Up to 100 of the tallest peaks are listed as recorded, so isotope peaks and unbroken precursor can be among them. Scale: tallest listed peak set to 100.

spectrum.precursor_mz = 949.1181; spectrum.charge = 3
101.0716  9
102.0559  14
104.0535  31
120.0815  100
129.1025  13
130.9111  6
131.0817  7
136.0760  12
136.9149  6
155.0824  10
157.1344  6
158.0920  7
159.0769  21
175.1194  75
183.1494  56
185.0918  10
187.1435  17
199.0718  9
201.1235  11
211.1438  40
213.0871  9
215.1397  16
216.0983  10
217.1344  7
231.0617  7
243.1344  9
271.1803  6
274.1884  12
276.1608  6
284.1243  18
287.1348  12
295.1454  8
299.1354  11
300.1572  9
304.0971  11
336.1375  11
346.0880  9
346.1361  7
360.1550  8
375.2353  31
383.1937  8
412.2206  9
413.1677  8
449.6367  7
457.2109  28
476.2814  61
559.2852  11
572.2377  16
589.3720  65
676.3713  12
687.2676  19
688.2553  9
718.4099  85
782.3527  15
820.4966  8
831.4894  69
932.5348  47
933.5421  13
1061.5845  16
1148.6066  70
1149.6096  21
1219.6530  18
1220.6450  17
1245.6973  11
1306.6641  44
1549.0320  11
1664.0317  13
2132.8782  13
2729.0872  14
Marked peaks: y1 at 175.1194, y2 at 274.1884, y3 at 375.2353, y4 at 476.2814, y5 at 589.3720, y6 at 718.4099, y7 at 831.4894, y8 at 932.5348, y9 at 1061.5845, y10 at 1148.6066, y11 at 1219.6530, y12 at 1306.6641, b3 at 300.1572, b7 at 782.3527, y1-17 at 158.0920, a2 at 157.1344, int. AS-28 at 131.0817, int. AS at 159.0769, int. PI-28 at 183.1494, int. TL-28 at 187.1435, int. TV at 201.1235, int. PI at 211.1438, int. TL at 215.1397, int. DD at 231.0617, int. LE at 243.1344, int. FF at 295.1454, int. DGM at 304.0971, int. GMF at 336.1375, int. DDD at 346.0880, int. PIMD at 457.2109, int. PIMDD at 572.2377, int. PIMDDD at 687.2676, E immonium at 102.0559, M immonium at 104.0535, F immonium at 120.0815, y8 iso1 at 933.5421, y10 iso1 at 1149.6096
Putative peptide: LADGMFFPIMDDDASASETLELTTVR - very high, 99%
PTMs: none

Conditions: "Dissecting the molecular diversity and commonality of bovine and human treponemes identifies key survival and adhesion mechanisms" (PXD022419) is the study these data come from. The sample: material: cell pellet. The proteins underwent trypsin digestion. Measurements were performed with Q Exactive as the instrument.